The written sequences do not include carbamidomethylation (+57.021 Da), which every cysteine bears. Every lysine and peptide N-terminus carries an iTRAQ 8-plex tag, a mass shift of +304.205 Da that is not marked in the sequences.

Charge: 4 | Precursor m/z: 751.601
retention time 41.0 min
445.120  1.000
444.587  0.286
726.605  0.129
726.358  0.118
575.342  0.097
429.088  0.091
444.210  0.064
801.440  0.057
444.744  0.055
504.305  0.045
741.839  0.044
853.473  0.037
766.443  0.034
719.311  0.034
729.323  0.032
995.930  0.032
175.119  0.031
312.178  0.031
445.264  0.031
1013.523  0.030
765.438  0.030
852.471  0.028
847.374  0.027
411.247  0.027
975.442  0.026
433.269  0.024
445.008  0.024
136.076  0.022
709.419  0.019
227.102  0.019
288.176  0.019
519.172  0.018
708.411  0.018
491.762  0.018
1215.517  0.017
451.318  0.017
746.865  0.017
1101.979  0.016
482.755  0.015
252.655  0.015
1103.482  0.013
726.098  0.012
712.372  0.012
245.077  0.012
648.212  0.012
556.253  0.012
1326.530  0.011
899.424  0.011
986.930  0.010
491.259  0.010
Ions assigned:
| m/z | ion |
|---|---|
| 175.119 | y1 |
| 556.253 | y3 |
| 719.311 | y4 |
| 847.374 | y5 |
| 975.442 | y6 |
| 1103.482 | y7 |
| 729.323 | y10++ |
| 995.930 | y15++ |
| 1101.979 | y17++ |
| 433.269 | b1 |
| 504.305 | b2 |
| 575.342 | b3 |
| 801.440 | b5 |
| 1013.523 | b7 |
| 1215.517 | y8-NH3 |
| 986.930 | y15-H2O++ |
| 136.076 | imm. Y |
Assignment: QAAPEPDPSTM[Oxidation]TPQEQQQYW[Dioxidation]YR
Confidence: 0.70
Competing matches: QAAPEPDP[Oxidation]STMTPQEQQQYW[Dioxidation]YR, 0.15
The site of the modification is ambiguous.

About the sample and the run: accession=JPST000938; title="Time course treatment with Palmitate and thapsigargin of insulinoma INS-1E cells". The biological material was derived from Rattus rattus. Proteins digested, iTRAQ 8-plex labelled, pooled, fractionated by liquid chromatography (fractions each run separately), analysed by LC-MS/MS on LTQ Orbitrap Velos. The sample: material: INS-1E insulinoma cells; strain: INS-1E. enzyme=trypsin. Mass spectrometer LTQ Orbitrap Velos, fragmentation HCD.